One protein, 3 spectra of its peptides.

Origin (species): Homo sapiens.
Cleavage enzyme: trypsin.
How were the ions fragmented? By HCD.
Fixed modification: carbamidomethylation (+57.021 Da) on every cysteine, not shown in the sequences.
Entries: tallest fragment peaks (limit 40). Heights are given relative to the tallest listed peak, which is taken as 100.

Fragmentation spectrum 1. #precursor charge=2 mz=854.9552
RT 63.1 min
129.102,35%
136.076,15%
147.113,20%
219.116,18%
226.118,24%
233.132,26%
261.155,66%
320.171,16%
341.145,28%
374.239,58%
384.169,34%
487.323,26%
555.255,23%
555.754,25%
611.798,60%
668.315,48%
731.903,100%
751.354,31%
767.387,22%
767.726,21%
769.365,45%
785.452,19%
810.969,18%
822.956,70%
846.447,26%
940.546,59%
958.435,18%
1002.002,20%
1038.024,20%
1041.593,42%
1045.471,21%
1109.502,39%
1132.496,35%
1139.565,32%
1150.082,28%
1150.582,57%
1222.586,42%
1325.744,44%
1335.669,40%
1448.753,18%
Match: M(ox)VHGNITPENIILNK
P(correct): 98%
Explained peaks:
129.102	y1-H2O
147.113	y1
219.116	a2
261.155	y2
320.171	b3-CH4SO
341.145	internal PEN
374.239	y3
384.169	b3
487.323	y4
555.255	b10 2+
555.754	b10 2+ isotope
611.798	b11 2+
668.315	b6
731.903	y13 2+
751.354	b7-H2O
769.365	b7
822.956	precursor-CH4SO 2+
846.447	precursor-NH3 2+
940.546	y8
1041.593	y9
1109.502	b10
1222.586	b11
1325.744	y12
1335.669	b12
1448.753	b13

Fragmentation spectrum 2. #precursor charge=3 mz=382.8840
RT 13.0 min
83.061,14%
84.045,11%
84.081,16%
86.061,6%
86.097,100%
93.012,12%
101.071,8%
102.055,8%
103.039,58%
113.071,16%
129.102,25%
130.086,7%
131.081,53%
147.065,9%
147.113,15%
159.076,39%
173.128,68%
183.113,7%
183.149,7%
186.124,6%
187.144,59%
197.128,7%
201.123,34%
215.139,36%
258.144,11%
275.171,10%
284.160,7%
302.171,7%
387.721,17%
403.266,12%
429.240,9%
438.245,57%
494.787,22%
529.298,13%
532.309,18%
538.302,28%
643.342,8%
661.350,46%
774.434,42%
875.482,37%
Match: ASLTLEEKQK
P(correct): 99%
Explained peaks:
84.045	immonium E-H2O
84.081	immonium K-NH3
86.097	immonium L/I
101.071	immonium Q
102.055	immonium E
129.102	y1-H2O
130.086	y1-NH3
131.081	a2
147.113	y1
159.076	b2
173.128	internal SL-CO
183.113	internal SL-H2O
187.144	internal LT-CO
197.128	internal LT-H2O
201.123	internal SL
215.139	internal LT
258.144	y2-NH3
275.171	y2
284.160	internal SLT-H2O
302.171	internal SLT
387.721	y6 2+
403.266	y3
429.240	y7-H2O 2+
438.245	y7 2+
494.787	y8 2+
529.298	y9-H2O 2+
532.309	y4
538.302	y9 2+
643.342	y5-H2O
661.350	y5
774.434	y6
875.482	y7

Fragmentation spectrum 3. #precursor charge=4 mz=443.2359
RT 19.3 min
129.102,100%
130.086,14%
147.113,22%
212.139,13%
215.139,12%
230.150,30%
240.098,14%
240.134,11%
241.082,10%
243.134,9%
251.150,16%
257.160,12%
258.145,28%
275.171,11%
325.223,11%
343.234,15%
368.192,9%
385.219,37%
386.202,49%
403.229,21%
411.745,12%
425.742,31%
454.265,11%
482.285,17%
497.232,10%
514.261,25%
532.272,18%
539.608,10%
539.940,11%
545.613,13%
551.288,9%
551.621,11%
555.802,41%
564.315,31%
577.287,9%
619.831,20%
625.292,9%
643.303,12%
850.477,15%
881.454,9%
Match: TKLEQLHIM(ox)QEQQK
P(correct): 99%
Explained peaks:
129.102	y1-H2O
130.086	y1-NH3
147.113	y1
212.139	b2-H2O
215.139	internal LE-CO
230.150	b2
243.134	internal LE
251.150	internal LH
257.160	y2-H2O
258.145	y2-NH3
275.171	y2
325.223	b3-H2O
343.234	b3
385.219	y3-H2O
386.202	y3-NH3
403.229	y3
425.742	b7 2+
454.265	b4-H2O
482.285	b8 2+
514.261	y12 3+
532.272	y4
555.802	b9 2+
577.287	y9-NH3 2+
619.831	b10 2+
643.303	y5-NH3
850.477	b7

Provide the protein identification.
SCY1-like protein 2 (SCYL2, Q6P3W7).

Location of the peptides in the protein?
MVHGNITPENIILNK (174-188), TKLEQLHIMQEQQK (608-621), ASLTLEEKQK (676-685).

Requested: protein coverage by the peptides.
Covered residues: 39/929 (4%).